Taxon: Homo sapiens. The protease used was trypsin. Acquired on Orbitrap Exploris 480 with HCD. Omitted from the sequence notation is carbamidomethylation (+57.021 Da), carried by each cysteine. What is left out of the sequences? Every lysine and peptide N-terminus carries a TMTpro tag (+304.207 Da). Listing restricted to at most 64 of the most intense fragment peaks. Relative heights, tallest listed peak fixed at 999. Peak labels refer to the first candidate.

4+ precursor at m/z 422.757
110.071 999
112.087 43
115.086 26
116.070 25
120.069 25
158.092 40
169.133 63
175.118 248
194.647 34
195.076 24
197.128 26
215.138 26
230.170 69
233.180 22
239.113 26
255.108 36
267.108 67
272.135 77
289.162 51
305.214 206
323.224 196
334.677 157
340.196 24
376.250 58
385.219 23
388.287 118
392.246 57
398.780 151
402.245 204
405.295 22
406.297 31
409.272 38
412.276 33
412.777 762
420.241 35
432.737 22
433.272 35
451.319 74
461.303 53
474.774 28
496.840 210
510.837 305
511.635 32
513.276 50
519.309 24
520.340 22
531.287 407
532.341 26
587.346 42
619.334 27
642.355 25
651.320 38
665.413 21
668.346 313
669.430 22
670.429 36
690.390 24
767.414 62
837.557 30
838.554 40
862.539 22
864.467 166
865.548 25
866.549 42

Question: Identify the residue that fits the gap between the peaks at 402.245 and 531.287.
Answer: That is a gap of 129.042, so it matches glutamate (E) (residue mass 129.043).

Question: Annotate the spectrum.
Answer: [(175.118, "y1 +R"), (289.162, "y2 +N"), (402.245, "y3 +L"), (531.287, "y4 +E"), (668.346, "y5 +H"), (334.677, "y5 2+"), (767.414, "y6 +V"), (864.467, "y7 +P"), (432.737, "y7 2+"), (392.246, "b1 +S"), (412.777, "b2 2+ +K"), (461.303, "b3 2+ +P"), (510.837, "b4 2+ +V"), (158.092, "y1-NH3"), (272.135, "y2-NH3"), (385.219, "y3-NH3"), (513.276, "y4-H2O"), (651.320, "y5-NH3"), (169.133, "internal PV-CO"), (197.128, "internal PV"), (239.113, "internal HE-CO"), (267.108, "internal HE"), (110.071, "immonium H"), (112.087, "immonium R-NH3"), (305.214, "tag ion")]

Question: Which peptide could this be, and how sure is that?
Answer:
  SKPVHELNR (high, 99%)

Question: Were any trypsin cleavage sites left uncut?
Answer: No.

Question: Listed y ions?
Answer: y1, y2, y3, y4, y5, y6 and y7.

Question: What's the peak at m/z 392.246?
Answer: You are looking at b1 at m/z 392.246, which corresponds to the first residue (S), charge 1+.